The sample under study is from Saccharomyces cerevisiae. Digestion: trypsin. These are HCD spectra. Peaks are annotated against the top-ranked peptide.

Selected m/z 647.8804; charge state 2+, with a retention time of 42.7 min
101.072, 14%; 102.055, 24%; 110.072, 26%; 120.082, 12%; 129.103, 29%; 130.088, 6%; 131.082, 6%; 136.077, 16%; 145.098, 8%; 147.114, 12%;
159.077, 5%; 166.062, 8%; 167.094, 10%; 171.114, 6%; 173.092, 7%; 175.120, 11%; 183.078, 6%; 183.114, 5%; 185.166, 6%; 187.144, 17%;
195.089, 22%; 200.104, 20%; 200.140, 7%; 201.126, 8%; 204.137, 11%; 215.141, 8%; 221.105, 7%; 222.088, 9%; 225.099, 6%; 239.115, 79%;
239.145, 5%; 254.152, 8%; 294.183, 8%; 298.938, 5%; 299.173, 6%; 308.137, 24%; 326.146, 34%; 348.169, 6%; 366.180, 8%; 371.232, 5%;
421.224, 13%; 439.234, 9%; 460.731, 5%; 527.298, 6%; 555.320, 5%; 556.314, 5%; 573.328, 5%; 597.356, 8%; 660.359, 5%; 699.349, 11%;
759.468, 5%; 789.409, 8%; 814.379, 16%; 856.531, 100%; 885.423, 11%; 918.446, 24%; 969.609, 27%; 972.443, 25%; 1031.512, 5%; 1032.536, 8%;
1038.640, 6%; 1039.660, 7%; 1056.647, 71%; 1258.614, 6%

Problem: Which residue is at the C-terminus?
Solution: R = arginine.

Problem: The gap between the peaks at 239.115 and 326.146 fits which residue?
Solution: They sit 87.031 apart, and that matches serine (S) (residue mass 87.032).

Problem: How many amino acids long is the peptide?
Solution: Residues: 12.

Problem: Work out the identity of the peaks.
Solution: 175.120 -> y1 +R, 759.468 -> y7, 856.531 -> y8 +P, 969.609 -> y9 +L, 1056.647 -> y10 +S, 597.356 -> y11^2 +H, 239.115 -> b2 +TH, 326.146 -> b3 +S, 439.234 -> b4 +L, 371.232 -> y7-18^2, 1038.640 -> y10-18, 221.105 -> b2-18, 308.137 -> b3-18, 421.224 -> b4-18, 171.114 -> internal-VA, 183.114 -> internal-SL-18, 187.144 -> internal-LT-28, 201.126 -> internal-SL, 215.141 -> internal-LT, 225.099 -> internal-HS, 110.072 -> immonium H

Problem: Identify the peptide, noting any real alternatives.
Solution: THSLPLTSLVAR
Posterior probability: 0.99
Also possible: n/a
Looks chimeric with: KEITTSEEIAQVATISANGDSHVGK/4 at m/z 647.08, with 147.114 -> y1, 204.137 -> y2, 527.298 -> y5, 573.328 -> b5, 660.359 -> b6, 699.349 -> y7, 918.446 -> b8